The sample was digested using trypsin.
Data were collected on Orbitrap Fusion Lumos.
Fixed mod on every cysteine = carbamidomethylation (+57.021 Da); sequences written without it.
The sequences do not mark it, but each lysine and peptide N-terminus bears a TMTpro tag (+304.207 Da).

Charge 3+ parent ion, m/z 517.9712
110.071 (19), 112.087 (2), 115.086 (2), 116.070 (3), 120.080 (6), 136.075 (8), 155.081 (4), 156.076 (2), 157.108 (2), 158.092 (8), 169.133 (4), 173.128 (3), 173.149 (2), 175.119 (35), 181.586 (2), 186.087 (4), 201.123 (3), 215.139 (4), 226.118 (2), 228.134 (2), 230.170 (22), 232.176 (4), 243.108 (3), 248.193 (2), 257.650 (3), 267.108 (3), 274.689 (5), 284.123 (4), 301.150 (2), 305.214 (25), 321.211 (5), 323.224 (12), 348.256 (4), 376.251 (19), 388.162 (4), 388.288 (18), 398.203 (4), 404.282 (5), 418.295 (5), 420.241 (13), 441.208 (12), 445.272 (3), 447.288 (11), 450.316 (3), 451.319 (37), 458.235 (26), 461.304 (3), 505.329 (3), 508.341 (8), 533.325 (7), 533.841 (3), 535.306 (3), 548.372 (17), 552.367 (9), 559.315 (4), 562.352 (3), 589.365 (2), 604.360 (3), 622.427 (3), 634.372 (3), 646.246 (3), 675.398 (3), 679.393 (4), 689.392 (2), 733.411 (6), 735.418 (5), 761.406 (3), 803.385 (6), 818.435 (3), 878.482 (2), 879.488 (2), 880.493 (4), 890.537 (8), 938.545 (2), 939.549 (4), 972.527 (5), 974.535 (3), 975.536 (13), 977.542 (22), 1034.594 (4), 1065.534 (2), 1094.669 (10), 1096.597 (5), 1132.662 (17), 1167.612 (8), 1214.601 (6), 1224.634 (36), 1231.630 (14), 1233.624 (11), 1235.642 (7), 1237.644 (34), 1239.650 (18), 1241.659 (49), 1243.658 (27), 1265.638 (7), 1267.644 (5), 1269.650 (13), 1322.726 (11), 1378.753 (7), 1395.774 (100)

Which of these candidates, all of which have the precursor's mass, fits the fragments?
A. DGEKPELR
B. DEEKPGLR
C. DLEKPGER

It's C: DLEKPGER. Series b and y, matched ions: 5 for A, 4 for B and 8 for C.

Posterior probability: 98%
Peak identities:
112.087,imm R-NH3
157.108,y1-H2O
158.092,y1-NH3
175.119,y1
305.214,whole tag
420.241,b1
441.208,y4-NH3
458.235,y4
505.329,a2
533.325,b2
634.372,a3
689.392,b7++
890.537,y5
1094.669,b4
1132.662,y7